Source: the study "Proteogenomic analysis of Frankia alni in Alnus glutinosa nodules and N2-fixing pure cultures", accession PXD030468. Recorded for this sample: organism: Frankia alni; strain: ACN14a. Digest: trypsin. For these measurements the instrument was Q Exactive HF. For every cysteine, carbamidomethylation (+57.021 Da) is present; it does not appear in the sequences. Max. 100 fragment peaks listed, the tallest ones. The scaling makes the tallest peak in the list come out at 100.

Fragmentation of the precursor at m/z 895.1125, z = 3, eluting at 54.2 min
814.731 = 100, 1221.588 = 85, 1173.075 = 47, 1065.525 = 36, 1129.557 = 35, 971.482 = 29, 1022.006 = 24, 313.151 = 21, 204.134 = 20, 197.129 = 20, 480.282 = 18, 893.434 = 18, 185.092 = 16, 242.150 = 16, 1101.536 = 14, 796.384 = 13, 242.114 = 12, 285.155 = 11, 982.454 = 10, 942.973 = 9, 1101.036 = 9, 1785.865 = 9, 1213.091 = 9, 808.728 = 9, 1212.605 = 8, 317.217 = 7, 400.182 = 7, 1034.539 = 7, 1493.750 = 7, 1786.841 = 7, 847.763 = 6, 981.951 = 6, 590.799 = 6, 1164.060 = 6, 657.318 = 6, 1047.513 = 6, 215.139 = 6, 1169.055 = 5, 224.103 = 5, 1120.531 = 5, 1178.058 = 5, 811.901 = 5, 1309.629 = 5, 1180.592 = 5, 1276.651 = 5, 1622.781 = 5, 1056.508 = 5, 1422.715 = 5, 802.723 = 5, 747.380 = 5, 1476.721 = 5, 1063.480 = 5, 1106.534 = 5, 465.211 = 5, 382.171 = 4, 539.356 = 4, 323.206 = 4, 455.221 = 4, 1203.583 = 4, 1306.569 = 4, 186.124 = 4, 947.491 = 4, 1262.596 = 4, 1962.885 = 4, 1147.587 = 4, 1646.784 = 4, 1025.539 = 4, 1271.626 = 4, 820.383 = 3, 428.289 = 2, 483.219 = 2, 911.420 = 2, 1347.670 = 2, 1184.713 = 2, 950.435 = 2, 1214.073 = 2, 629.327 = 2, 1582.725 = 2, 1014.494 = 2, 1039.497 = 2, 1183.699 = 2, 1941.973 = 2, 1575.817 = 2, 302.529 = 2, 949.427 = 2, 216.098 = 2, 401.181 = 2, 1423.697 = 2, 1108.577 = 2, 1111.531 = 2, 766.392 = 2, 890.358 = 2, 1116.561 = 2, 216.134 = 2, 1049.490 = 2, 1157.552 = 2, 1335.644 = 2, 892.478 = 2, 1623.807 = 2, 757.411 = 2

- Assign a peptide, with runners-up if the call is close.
  AAVPSGASTGVYEALELRDGGSDYLGK, 99%

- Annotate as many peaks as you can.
  185.092 internal-PS, 186.124 y2-H2O, 197.129 internal-VP, 204.134 y2, 216.098 internal-SGA, 224.103 internal-PSG-H2O, 242.114 internal-PSG, 242.150 b3, 313.151 internal-PSGA, 317.217 y3, 400.182 internal-PSGAS, 480.282 y4, 590.799 y11 2+, 747.380 y14 2+, 796.384 y8, 811.901 y15 2+, 814.731 y24 3+, 893.434 y16 2+, 911.420 y9, 942.973 y17 2+, 971.482 y18 2+, 1022.006 y19 2+, 1049.490 y10-H2O, 1056.508 y20-H2O 2+, 1065.525 y20 2+, 1101.036 y21 2+, 1101.536 y21 2+ 13C, 1120.531 y22-H2O 2+, 1129.557 y22 2+, 1164.060 y23-H2O 2+, 1173.075 y23 2+, 1180.592 y11, 1212.605 y24-H2O 2+, 1213.091 y24-NH3 2+, 1221.588 y24 2+, 1262.596 y25-NH3 2+, 1309.629 y12, 1422.715 y13, 1476.721 y14-NH3, 1493.750 y14, 1622.781 y15, 1785.865 y16, 1941.973 y18